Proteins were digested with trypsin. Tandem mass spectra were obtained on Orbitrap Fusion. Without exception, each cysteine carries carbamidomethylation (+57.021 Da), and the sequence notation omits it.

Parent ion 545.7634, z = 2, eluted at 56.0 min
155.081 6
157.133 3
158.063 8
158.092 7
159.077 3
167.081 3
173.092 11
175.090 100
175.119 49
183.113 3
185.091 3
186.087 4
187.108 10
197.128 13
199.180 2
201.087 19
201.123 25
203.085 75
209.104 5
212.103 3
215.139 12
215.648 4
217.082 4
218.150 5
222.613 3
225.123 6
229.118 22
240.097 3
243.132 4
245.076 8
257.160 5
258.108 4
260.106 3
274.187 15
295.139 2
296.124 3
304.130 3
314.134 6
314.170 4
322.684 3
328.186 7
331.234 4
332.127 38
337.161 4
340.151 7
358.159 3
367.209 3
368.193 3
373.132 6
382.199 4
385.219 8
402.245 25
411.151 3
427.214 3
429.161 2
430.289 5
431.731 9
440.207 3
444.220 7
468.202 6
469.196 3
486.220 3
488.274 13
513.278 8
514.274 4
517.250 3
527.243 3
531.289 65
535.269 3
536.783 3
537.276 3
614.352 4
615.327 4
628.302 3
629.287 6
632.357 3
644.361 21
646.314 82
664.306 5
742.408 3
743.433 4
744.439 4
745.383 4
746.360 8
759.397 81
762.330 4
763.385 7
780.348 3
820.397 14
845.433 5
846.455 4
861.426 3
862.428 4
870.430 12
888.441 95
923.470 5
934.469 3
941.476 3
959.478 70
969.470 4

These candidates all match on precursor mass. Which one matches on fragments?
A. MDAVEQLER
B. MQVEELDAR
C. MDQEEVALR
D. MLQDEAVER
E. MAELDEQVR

Result: E, MAELDEQVR. Matching b and y ions: 2 for A, 3 for B, 2 for C, 2 for D and 10 for E.

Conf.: firm, 99%
Annotated peaks: {"175.090": "a2", "888.441": "y7", "646.314": "y5", "759.397": "y6", "203.085": "b2", "959.478": "y8", "531.289": "y4", "175.119": "y1", "332.127": "b3", "201.123": "int(LD-CO)", "402.245": "y3", "229.118": "int(LD)", "201.087": "int(AE)", "274.187": "y2", "870.430": "y7-H2O", "215.139": "int(EL-CO)", "173.092": "int(AE-CO)", "245.076": "int(DE)", "385.219": "y3-NH3", "513.278": "y4-H2O", "340.151": "int(ELD-H2O)", "158.092": "y1-NH3", "225.123": "int(EL-H2O)", "373.132": "int(DEQ)", "629.287": "y5-NH3", "257.160": "y2-NH3", "258.108": "int(EQ)", "243.132": "int(EL)", "314.170": "int(AEL)", "217.082": "int(DE-CO)", "358.159": "int(ELD)", "628.302": "y5-H2O", "240.097": "int(EQ-H2O)", "304.130": "a3", "486.220": "int(LDEQ)"}
Probably mixed in: MQAHPNTVDPSEIAK (3+, m/z 546.60): y2 218.150, b2 260.106, y3 331.234, b4 468.202, y6 644.361, b7 780.348